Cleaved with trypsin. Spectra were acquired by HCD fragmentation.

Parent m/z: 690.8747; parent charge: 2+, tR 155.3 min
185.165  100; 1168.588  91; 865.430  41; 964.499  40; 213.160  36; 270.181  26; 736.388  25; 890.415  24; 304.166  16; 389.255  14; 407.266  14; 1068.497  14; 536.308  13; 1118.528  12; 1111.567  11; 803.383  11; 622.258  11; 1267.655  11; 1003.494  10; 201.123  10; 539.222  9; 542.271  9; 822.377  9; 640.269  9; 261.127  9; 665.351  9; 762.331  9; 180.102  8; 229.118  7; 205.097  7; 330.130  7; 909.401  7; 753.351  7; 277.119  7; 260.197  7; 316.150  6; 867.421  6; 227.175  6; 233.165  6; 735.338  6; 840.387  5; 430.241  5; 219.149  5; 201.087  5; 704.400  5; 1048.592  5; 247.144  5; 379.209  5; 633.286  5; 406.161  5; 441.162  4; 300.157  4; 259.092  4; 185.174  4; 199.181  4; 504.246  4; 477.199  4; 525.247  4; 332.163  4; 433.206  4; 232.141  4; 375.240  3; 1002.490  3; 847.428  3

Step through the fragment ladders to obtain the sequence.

Precursor (2+) at m/z 690.8747: neutral mass 1379.735 Da.

Beginning at water plus a proton (19.018), read the y ions from the C-terminus:
y2 260.197: +241.179 = tentatively K + L/I, order unknown
y3 407.266: +147.069 = F
y4 536.308: +129.042 = E
y5 665.351: +129.043 = E
y6 736.388: +71.037 = A
y7 865.430: +129.042 = E
y8 964.499: +99.069 = V
y9 1111.567: +147.068 = F
y10 1168.588: +57.021 = G
y11 1267.655: +99.067 = V
Beyond the last y ion, up to the whole peptide (MH+): 113.09 = L/I

b series read N-terminus first; origin at a proton (1.007):
b2 213.160: +212.153 = tentatively L/I + V, order unknown
b3 270.181: +57.021 = G

Putting the steps together: LVGFVEAEEF(241.179 Da). This is not a full sequence. L = Leu or Ile.

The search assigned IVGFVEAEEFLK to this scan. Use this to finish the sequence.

LK accounts for the 241.179 gap (calc. 241.179).
Peptide mass: 1379.734 Da (calculated).

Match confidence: 0.99
Fragment assignments:
- 260.197: y2
- 407.266: y3
- 536.308: y4
- 665.351: y5
- 736.388: y6
- 865.430: y7
- 964.499: y8
- 1111.567: y9
- 1168.588: y10
- 1267.655: y11
- 213.160: b2
- 270.181: b3
- 389.255: y3-H2O
- 847.428: y7-H2O
- 185.165: a2
- 201.087: EA internal
- 201.123: VE-CO internal
- 205.097: GF internal
- 219.149: FV-CO internal
- 229.118: VE internal
- 247.144: FV internal
- 259.092: EE internal
- 277.119: EF internal
- 300.157: VEA internal
- 304.166: VGF internal
- 330.130: EAE internal
- 406.161: EEF internal
- 433.206: GFVE internal
- 477.199: AEEF internal
Apparently also in the isolation window: HGNTETISLDISNFYFGR (3+), giving y2 232.141, y3 379.209, b5 539.222, y4 542.271, b6 640.269, b7 753.351, y6 803.383, b8 840.387, y7 890.415, y8 1003.494, b10 1068.497, y9 1118.528